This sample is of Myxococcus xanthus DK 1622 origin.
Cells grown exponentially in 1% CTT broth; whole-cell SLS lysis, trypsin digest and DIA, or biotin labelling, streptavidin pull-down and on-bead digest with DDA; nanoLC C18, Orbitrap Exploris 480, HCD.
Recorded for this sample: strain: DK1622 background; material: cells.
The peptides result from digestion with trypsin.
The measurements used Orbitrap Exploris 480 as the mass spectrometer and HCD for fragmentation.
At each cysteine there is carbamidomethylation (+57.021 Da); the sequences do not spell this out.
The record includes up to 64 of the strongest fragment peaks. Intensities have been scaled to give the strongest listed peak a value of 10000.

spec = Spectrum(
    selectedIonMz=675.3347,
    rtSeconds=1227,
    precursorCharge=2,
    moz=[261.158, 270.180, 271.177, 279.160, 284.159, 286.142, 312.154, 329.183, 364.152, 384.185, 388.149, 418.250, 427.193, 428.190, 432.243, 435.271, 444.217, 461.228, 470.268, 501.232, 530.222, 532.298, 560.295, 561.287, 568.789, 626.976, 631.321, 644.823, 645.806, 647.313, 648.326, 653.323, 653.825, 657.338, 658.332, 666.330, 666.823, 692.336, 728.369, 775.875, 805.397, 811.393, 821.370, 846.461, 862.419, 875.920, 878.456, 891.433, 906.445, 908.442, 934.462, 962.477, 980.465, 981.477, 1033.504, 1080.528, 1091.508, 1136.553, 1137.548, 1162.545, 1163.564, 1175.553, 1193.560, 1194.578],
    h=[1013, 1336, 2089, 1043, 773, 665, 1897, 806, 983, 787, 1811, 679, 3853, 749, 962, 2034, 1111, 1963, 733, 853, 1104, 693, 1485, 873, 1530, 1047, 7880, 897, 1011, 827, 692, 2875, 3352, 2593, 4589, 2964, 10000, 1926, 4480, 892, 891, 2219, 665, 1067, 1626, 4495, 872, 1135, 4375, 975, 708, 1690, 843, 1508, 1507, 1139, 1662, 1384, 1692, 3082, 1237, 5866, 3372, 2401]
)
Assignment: RGPFAEFTPGDR - 0.99
Modified residues: none | Molecular formula: C60H88N18O18 | Theoretical neutral mass: 1348.6524 Da | Precursor mass error: +1.8 ppm | Explained intensity: 35% | Cleavages seen: 7 of 11 | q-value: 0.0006 | From protein: GMP synthase [glutamine-hydrolyzing] (guaA, Q1D5W6) | Observed mass: 1348.655 Da | Order not fixed by the main ion series: P3-A5, P9-D11
Ions assigned: 666.823 [parent-NH3++], 1175.553 [b11], 658.332 [b6], 906.445 [b8], 427.193 [y4-NH3], 1193.560 [y11], 666.330 [parent-H2O++], 692.336 [y6], 1137.548 [y10 13C], 1136.553 [y10], 444.217 [y4], 805.397 [b7], 878.456 [a8], 821.370 [y7]